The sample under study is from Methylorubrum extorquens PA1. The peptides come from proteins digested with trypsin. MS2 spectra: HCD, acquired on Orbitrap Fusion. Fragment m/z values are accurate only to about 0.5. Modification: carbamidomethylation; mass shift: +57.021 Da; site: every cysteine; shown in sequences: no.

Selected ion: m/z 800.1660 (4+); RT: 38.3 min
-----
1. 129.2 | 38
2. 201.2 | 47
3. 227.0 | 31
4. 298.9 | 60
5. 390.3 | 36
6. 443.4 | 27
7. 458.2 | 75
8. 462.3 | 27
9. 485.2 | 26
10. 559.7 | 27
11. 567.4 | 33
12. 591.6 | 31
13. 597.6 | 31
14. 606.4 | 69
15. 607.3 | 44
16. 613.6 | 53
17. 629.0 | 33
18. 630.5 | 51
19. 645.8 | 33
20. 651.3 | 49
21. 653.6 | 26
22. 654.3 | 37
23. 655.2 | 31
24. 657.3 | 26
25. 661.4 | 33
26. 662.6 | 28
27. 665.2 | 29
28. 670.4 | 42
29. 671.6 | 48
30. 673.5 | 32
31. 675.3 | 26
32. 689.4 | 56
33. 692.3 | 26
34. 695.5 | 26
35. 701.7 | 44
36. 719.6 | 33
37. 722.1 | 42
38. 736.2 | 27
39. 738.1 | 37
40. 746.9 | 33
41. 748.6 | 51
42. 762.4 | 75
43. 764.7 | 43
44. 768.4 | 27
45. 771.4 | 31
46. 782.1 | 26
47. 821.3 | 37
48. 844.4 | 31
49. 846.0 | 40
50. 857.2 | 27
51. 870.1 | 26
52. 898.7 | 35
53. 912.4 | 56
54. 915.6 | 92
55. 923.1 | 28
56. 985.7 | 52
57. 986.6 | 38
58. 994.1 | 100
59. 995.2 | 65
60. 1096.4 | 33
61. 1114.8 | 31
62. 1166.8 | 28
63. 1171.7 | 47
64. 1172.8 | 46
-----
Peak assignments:
390.3 y3
653.6 b12-H2O^2+ or b6-NH3
670.4 b6
689.4 y6
695.5 b21^3+
846.0 b16^2+
870.1 b26^3+ or b8
915.6 y8
923.1 b18^2+
994.1 b20^2+
1114.8 y10
Ranking:
- [+43.0058]-VGAERNEAEARPKPAAPGAAPAQPEVTVSQR	25%
- other	75%
Measured neutral mass: 3196.635 Da